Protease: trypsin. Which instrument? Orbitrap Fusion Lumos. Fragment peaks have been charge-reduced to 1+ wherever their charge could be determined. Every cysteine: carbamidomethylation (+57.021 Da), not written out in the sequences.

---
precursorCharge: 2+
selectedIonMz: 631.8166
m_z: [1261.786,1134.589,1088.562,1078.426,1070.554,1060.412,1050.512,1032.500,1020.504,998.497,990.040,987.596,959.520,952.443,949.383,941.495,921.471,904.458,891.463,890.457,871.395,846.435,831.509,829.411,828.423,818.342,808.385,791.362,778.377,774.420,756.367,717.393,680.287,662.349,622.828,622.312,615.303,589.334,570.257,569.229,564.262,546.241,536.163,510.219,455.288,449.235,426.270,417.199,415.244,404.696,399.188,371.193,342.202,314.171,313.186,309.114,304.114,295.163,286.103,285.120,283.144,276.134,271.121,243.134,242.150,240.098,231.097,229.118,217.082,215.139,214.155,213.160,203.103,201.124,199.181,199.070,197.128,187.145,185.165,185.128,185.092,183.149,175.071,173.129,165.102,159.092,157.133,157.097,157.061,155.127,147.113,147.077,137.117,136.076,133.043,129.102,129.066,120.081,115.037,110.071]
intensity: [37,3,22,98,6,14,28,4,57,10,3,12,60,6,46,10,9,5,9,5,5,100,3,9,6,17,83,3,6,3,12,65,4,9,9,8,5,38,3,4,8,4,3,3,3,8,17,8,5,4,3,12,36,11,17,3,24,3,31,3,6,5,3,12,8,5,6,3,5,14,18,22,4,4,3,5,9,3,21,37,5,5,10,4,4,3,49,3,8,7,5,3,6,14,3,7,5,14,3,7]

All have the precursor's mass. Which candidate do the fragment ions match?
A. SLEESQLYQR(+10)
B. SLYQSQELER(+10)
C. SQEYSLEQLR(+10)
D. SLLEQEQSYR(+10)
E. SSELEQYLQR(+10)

Answer: E (SSELEQYLQR(+10)). The matched b and y ions number 6 for A, 3 for B, 2 for C, 3 for D and 12 for E.

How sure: 99%
Peak annotations: 846.435: y6; 717.393: y5; 959.520: y7; 589.334: y4; 185.128: y1; 286.103: b3-H2O; 304.114: b3; 1088.562: y8; 426.270: y3; 313.186: y2; 136.076: immonium Y; 371.193: internal LEQ; 175.071: b2; 829.411: y6-NH3; 157.061: b2-H2O; 417.199: b4; 1070.554: y8-H2O; 828.423: y6-H2O; 546.241: b5; 147.077: a2; 399.188: b4-H2O